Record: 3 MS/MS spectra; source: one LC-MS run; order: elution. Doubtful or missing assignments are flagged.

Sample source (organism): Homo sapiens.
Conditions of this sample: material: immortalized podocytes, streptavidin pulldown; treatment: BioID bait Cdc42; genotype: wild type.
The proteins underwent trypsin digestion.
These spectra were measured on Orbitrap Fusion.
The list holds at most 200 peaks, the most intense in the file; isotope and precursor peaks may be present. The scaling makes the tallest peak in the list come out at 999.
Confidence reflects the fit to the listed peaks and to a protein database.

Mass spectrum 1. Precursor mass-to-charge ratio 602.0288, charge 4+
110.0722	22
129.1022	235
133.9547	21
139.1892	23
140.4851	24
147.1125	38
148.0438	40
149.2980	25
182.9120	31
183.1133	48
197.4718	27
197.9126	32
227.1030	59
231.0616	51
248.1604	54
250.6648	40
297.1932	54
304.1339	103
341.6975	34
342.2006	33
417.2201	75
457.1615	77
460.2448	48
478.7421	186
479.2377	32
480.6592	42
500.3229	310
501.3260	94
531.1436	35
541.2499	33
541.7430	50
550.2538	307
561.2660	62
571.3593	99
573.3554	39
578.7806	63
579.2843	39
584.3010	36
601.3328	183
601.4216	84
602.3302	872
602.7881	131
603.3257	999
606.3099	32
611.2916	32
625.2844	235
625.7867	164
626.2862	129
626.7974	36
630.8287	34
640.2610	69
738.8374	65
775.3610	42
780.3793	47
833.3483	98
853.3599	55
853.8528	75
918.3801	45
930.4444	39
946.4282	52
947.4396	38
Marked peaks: [(110.07, "immonium H"), (129.10, "y1-18"), (147.11, "y1"), (148.04, "a1"), (250.66, "y5^2+"), (297.19, "int. PAK"), (304.13, "b2"), (341.70, "y7-18^2+"), (417.22, "b3"), (457.16, "int. PEDD"), (500.32, "y5"), (501.33, "y5 isotope"), (571.36, "y6"), (578.78, "y11^2+"), (579.28, "y11^2+ isotope"), (625.28, "b11^2+"), (625.79, "b11^2+ isotope"), (626.29, "b11^2+ 2nd isotope"), (780.38, "b6"), (853.36, "b15^2+"), (946.43, "y18^2+")]
Putative peptide: [+27.9949]-M[+15.9949]KLPEHPEGGEPEDDEAPAKGK (40%)

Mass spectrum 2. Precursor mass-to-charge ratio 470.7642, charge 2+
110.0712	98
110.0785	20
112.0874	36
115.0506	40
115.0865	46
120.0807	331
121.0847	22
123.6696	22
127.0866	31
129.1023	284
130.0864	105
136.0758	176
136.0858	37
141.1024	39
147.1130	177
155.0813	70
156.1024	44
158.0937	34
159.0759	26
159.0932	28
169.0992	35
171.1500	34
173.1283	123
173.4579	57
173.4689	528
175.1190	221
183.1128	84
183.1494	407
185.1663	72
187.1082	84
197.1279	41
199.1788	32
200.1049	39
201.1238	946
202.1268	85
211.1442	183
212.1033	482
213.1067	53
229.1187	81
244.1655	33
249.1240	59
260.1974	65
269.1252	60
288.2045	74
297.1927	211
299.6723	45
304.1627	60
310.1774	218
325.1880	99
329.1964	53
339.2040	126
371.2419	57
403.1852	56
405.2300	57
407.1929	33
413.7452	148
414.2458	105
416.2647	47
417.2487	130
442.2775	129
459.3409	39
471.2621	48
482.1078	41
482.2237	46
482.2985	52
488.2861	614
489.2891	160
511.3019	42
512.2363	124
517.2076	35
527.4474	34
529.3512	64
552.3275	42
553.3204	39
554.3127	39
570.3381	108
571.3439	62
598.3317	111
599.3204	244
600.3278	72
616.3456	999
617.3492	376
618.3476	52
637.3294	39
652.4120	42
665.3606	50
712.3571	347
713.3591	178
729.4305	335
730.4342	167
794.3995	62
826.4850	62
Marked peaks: [(112.09, "immonium R-17"), (115.05, "b2"), (158.09, "y1-17"), (175.12, "y1"), (212.10, "b3"), (213.11, "b3 isotope"), (297.19, "a4"), (299.67, "y5-18^2+"), (304.16, "y2"), (325.19, "b4"), (339.20, "int. PLQ"), (405.23, "y7-17^2+"), (413.75, "y7^2+"), (414.25, "y7^2+ isotope"), (417.25, "y3"), (488.29, "y4"), (489.29, "y4 isotope"), (598.33, "y5-18"), (599.32, "y5-17"), (600.33, "y5-17 isotope"), (616.35, "y5"), (617.35, "y5 isotope"), (618.35, "y5 2nd isotope"), (729.43, "y6"), (730.43, "y6 isotope"), (826.49, "y7")]
Putative peptide: GGPLQALT[+27.9949]R (90%)
PTMs: formylation on T8
Calculated mass: 939.5138 Da

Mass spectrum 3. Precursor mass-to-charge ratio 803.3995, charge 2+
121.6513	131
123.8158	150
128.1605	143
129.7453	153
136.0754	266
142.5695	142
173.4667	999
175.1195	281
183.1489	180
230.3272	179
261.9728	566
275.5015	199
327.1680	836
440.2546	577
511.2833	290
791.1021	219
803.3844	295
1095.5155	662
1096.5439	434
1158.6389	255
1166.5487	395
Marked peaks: [(136.08, "immonium Y"), (175.12, "y1"), (327.17, "b3"), (440.25, "b4"), (511.28, "b5"), (1095.52, "y9"), (1166.55, "y10")]
Putative peptide: [+27.9949]-ALNLAYSSIYGSYR (40%)